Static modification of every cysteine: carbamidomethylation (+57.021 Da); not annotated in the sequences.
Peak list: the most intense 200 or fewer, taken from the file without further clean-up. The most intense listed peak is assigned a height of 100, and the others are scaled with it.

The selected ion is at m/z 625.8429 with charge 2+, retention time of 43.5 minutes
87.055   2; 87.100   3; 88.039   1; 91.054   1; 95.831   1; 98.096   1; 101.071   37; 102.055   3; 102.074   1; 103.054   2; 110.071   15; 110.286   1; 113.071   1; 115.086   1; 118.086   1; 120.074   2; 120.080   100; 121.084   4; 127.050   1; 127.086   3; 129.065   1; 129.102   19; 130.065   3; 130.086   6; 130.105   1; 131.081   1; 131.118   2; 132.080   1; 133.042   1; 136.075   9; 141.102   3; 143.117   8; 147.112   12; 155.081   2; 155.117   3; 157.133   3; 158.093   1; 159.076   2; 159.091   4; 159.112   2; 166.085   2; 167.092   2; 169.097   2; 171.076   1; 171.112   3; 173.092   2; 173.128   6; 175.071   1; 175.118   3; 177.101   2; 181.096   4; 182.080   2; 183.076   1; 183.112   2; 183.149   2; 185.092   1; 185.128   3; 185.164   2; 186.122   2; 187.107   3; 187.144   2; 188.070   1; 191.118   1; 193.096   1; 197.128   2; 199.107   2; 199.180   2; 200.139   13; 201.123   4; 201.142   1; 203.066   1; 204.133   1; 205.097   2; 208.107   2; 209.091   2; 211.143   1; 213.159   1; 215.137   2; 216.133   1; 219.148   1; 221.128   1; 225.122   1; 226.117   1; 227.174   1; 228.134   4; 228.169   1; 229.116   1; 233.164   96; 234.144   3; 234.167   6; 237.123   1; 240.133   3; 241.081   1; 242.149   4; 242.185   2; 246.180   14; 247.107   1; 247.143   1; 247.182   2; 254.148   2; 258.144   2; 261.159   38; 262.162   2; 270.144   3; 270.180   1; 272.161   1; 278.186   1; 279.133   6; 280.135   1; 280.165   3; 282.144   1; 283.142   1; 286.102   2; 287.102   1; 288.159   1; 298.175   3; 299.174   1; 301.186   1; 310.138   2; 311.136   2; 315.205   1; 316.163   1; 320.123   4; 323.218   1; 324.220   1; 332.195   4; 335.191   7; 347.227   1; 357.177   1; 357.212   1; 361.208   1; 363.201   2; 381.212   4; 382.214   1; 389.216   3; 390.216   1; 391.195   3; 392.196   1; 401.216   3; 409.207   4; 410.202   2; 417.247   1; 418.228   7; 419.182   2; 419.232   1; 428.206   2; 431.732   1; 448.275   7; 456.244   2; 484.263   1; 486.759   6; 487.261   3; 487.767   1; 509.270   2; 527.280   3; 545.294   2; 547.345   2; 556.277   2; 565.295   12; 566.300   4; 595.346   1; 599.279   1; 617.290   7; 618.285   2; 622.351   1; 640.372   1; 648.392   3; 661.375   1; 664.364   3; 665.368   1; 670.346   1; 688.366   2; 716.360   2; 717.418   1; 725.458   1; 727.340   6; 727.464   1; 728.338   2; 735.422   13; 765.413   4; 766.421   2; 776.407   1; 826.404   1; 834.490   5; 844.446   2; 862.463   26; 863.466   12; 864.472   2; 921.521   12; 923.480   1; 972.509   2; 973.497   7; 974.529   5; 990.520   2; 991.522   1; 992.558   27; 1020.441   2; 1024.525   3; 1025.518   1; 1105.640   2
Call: FIQPTVFGDVK (very strong)
Elemental formula: C60H91N13O16 | Calculated monoisotopic mass: 1249.6707 Da | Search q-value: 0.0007 | Neutral mass: 1249.671 Da | Specificity: one end was not made by the enzyme | Stretches of unproven order: F1-I2
Peak annotations:
| m/z | ion |
|---|---|
| 88.039 | immonium D |
| 101.071 | immonium Q |
| 102.074 | immonium Q iso1 |
| 120.080 | immonium F |
| 121.084 | immonium F iso1 |
| 129.102 | y1-H2O |
| 130.086 | y1-NH3 |
| 130.105 | y1-H2O iso1 |
| 147.112 | y1 |
| 171.112 | int PT-CO |
| 173.128 | int TV-CO |
| 177.101 | int FG-CO |
| 181.096 | int PT-H2O |
| 183.112 | int TV-H2O |
| 199.107 | int PT |
| 201.123 | int TV |
| 205.097 | int FG |
| 219.148 | int VF-CO |
| 226.117 | int QP |
| 228.169 | y2-H2O |
| 233.164 | a2 |
| 234.167 | a2 iso1 |
| 242.149 | int IQ |
| 246.180 | y2 |
| 247.143 | int VF |
| 247.182 | y2 iso1 |
| 261.159 | b2 |
| 262.162 | b2 iso1 |
| 280.165 | int PTV-H2O |
| 298.175 | int PTV |
| 320.123 | int FGD |
| 361.208 | y3 |
| 389.216 | b3 |
| 390.216 | b3 iso1 |
| 418.228 | y4 |
| 419.232 | y4 iso1 |
| 431.732 | y8 2+ |
| 486.759 | y9-H2O 2+ |
| 487.261 | y9-H2O 2+ iso1 |
| 565.295 | y5 |
| 566.300 | y5 iso1 |
| 617.290 | int PTVFGD |
| 664.364 | y6 |
| 665.368 | y6 iso1 |
| 765.413 | y7 |
| 766.421 | y7 iso1 |
| 844.446 | y8-H2O |
| 862.463 | y8 |
| 863.466 | y8 iso1 |
| 864.472 | y8 iso2 |
| 972.509 | y9-H2O |
| 973.497 | y9-NH3 |
| 990.520 | y9 |
| 991.522 | y9 iso1 |

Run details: Sample details: material: liver. enzyme=trypsin. Fragmented using HCD.